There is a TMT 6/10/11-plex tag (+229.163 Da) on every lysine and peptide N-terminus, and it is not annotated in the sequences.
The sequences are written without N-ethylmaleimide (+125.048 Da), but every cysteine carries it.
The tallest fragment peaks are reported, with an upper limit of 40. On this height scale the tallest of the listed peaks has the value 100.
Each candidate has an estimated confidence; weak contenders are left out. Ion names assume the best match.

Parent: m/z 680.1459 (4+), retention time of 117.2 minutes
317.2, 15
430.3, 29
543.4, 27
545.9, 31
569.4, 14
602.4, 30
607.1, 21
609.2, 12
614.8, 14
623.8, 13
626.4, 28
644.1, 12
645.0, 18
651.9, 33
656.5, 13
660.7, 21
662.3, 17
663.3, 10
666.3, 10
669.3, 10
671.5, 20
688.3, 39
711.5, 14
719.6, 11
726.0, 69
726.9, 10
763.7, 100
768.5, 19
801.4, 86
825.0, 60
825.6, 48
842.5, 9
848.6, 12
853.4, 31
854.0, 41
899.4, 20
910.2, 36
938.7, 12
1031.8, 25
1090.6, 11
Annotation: 317.2 is y3 +AAR, 430.3 is y4 +L, 543.4 is y5 +L, 656.5 is y6 +L, 842.5 is y8 +GE, 899.4 is y9 +G, 711.5 is b11++, 825.0 is b13++ +NL, 853.4 is b14++ +G, 910.2 is b15++ +L, 938.7 is b16++ +G, 1031.8 is b18++ +GE, 626.4 is b4-NH3, 768.5 is b12++ or y7-NH3
Proposed peptides:
1. LTQAAVETHLQNLGLGGELLLAAR - high, 90%
Error: +3.9 ppm
Intensity explained: 32%
From protein: Atypical kinase COQ8A, mitochondrial (Coq8a, Q60936)
Species: Mus musculus
Observed mass: 2716.554 Da
Order not shown by the fragments: L1-Q11, N12-L13, G17-E18, A22-R24

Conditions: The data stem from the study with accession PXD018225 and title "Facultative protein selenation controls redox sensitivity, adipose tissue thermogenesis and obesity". The sample was obtained from Mus musculus. The proteins underwent trypsin digestion. The spectra come from LTQ Orbitrap Velos, and fragmentation was by CID. Fragment m/z values are accurate only to about 0.5.